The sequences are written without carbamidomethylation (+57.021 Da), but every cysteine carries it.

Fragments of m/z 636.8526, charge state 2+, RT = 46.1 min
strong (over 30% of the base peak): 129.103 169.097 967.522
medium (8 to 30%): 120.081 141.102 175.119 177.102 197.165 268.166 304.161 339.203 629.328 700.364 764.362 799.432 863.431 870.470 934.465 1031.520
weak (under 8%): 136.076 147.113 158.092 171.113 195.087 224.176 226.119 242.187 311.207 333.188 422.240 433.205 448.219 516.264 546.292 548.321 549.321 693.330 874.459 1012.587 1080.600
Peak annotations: 175.119 [y_1 +R] | 304.161 [y_2 +E] | 433.205 [y_3 +E] | 546.292 [y_4 +L] | 693.330 [y_5 +M[Oxidation]] | 764.362 [y_6 +A] | 863.431 [y_7 +V] | 934.465 [y_8 +A] | 1031.520 [y_9 +P] | 516.264 [y_9(2+)] | 242.187 [b_2 +KL] | 158.092 [y_1-17] | 629.328 [y_5-64] | 700.364 [y_6-64] | 799.432 [y_7-64] | 870.470 [y_8-64] | 967.522 [y_9-64] | 1080.600 [y_10-64] | 224.176 [b_2-18] | 268.166 [internal-PAV] | 339.203 [internal-PAVA]
Candidate: KLPAVAM[Oxidation]LEER 0.99
Molecular formula: C55H97N15O17S | Calculated mass: 1271.6908 Da | Mass error: -0.1 ppm | Intensity explained: 52% | Cleavages seen: 9 of 10 | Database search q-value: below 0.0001 | Source protein: Phosphoglycerate kinase (pgk, B4EUH8) | Neutral mass: 1271.691 Da

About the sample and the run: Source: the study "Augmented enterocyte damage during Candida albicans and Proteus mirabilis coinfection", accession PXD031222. The study covers Candida albicans and Proteus mirabilis HI4320. Recorded for this sample: strain: HI4320; medium: KBM cell culture medium; treatment: none (unconditioned medium); time: 5 h. The digest was prepared with trypsin. Instrument used: Q Exactive HF.